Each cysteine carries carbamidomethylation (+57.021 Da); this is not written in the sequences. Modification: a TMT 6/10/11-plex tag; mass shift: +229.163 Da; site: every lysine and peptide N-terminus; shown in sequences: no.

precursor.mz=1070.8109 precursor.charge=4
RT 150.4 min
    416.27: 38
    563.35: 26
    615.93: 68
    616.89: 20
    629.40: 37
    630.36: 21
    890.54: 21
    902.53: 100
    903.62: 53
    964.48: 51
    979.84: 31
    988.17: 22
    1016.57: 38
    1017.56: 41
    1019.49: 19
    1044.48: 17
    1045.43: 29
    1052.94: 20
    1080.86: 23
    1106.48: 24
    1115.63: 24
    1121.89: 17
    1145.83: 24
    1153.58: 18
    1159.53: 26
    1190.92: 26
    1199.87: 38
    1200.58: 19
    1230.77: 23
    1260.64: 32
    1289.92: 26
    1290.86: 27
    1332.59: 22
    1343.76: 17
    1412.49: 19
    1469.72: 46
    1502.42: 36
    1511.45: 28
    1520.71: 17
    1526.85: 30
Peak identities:
416.27  y3
563.35  y4
902.53  y7
1016.57  y8
1260.64  y10
1520.71  y12
1153.58  y20(2+)
1412.49  y24(2+)
629.40  b4
1017.56  b7
1230.77  b9
615.93  b9(2+)
1343.76  b10
988.17  b15(2+)
1159.53  b19(2+)
1199.87  b20-H2O(2+)
903.62  y7 M+1
Candidate: TNIAFLQNVLNNQQFLAGTVDTQFIDENPELFQLR
ID confidence: 90%
Modifications: only the fixed ones | Molecular formula: C190[13C]4H300N49[15N]O59 | Matched intensity: 51% | Bond coverage: 13 of 34 | Order not shown by the fragments: T1-A4, F5-Q7, N8-V9, N12-F15, L16-T19, V20-Q23, F24-I25, D26-E27, P29-L31, Q33-R35

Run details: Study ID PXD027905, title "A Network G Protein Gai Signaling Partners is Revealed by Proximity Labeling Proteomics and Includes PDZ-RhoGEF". organism=Homo sapiens. The peptides result from digestion with trypsin. Tandem mass spectra were obtained on Orbitrap Fusion by means of CID fragmentation. Fragments were measured at unit resolution, so match them within 0.5 m/z.